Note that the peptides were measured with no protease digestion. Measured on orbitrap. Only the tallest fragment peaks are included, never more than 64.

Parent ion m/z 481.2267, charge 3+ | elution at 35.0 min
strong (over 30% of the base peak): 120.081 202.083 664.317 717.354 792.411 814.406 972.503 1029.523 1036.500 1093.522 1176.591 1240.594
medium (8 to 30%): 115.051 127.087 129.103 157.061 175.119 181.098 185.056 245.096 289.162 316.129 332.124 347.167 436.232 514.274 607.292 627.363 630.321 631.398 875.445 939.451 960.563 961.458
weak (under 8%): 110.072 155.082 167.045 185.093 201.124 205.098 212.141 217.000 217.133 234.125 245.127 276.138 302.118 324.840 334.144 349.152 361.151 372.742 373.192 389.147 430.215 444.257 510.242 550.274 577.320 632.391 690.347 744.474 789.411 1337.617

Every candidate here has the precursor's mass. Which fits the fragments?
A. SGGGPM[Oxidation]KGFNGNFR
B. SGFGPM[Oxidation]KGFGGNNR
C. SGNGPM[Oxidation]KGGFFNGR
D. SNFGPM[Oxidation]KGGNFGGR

The answer is D.

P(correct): 99%
Fragment ions: y10 at 1036.500 | y7 at 664.317 | y11-CH4SO at 1029.523 | y11 at 1093.522 | y8 at 792.411 | b2 at 202.083 | imm(F) at 120.081 | y12 at 1240.594 | y12-CH4SO at 1176.591 | y10-CH4SO at 972.503 | y3 at 289.162 | y9 at 939.451 | b2-NH3 at 185.056 | y9-CH4SO at 875.445 | y6 at 607.292 | y4 at 436.232 | GG internal at 115.051 | PM[Oxidation] internal at 245.096 | y1 at 175.119 | GP-CO internal at 127.087 | b3-NH3 at 332.124 | GP internal at 155.082 | y5 at 550.274 | GPM[Oxidation] internal at 302.118 | y13-NH3 at 1337.617 | y10-NH3^2+ at 510.242 | M[Oxidation]K internal at 276.138 | b4-NH3 at 389.147 | PM[Oxidation]K internal at 373.192 | FG internal at 205.098 | b3 at 349.152 | GPM[Oxidation]K internal at 430.215